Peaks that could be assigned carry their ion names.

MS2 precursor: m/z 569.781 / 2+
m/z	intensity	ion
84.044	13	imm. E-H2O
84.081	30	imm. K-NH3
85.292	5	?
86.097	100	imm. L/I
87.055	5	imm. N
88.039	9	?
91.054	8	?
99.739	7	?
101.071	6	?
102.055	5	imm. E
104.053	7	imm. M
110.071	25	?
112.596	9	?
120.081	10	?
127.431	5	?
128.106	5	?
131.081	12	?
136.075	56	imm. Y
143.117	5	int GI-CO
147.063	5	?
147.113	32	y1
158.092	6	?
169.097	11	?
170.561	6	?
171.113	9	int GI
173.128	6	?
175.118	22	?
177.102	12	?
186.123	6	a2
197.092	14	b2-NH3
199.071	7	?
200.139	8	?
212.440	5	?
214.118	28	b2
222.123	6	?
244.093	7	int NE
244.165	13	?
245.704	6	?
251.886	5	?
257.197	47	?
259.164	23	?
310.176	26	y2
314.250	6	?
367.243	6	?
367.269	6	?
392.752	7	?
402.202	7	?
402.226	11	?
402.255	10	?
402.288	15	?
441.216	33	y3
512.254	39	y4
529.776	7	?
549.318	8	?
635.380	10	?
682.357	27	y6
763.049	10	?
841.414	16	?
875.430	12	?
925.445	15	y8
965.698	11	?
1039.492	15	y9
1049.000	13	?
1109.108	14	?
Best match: VNENGIAMYK (confident, 99%)
Bonds covered: 7 of 9
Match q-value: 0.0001
Protein's organism: Schistosoma mansoni
Observed mass: 1137.547 Da
Order not fixed by the main ion series: E3-N4, G5-I6

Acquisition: The sample derives from Schistosoma mansoni. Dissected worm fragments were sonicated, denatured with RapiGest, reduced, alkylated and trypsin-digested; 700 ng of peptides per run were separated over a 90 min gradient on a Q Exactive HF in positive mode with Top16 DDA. Recorded for this sample: material: esophageal fragment of adult worm; time: adult, 45 days after mouse infection. The proteins underwent trypsin digestion. The spectra were recorded on Q Exactive HF.